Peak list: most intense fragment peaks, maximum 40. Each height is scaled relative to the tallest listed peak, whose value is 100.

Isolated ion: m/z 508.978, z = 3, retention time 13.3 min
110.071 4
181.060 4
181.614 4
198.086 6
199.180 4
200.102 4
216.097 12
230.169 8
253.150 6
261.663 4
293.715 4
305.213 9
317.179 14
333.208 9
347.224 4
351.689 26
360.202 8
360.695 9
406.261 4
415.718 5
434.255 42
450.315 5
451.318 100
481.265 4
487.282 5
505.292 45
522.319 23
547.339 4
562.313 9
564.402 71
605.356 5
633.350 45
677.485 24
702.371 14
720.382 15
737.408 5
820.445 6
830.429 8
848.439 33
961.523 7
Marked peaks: 451.32 y1 | 564.40 y2 | 505.29 b2 | 633.35 b3 | 434.26 b1 | 848.44 b5 | 677.49 y3 | 720.38 b4 | 702.37 b4-H2O | 216.10 int QS | 305.21 cleaved tag | 830.43 b5-H2O | 961.52 b6 | 198.09 int QS-H2O | 820.45 a5 | 605.36 a3 | 487.28 b2-H2O | 200.10 int AQ | 406.26 a1
Candidate peptides:
1) [TMTpro]-EAQSQLIK[TMTpro], 0.99
PTMs: a TMTpro tag on the N-terminus and a TMTpro tag on K8 | Molecular formula: C55[13C]14H119N13[15N]4O20 | Share of listed intensity explained: 74% | Bond coverage: 7 of 7 | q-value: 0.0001 | Source protein: DnaJ homolog subfamily C member 3 (DNAJC3, Q13217) | Location: 143-150 | Species: Homo sapiens | Neutral mass: 1523.912 Da | Order not shown by the fragments: none

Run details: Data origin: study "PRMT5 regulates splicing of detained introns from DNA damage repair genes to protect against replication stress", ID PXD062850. The material is from Homo sapiens. Urea lysis, reduction and alkylation, chloroform-methanol precipitation, LysC/trypsin digestion, TMT labelling, basic pH reversed-phase fractionation (96 concatenated to 24, 12 analysed), LC-MS/MS on Orbitrap Eclipse. Conditions of this sample: material: Merkel cell carcinoma cells. Cleavage enzyme: trypsin. MS2 spectra: HCD, acquired on Orbitrap Eclipse.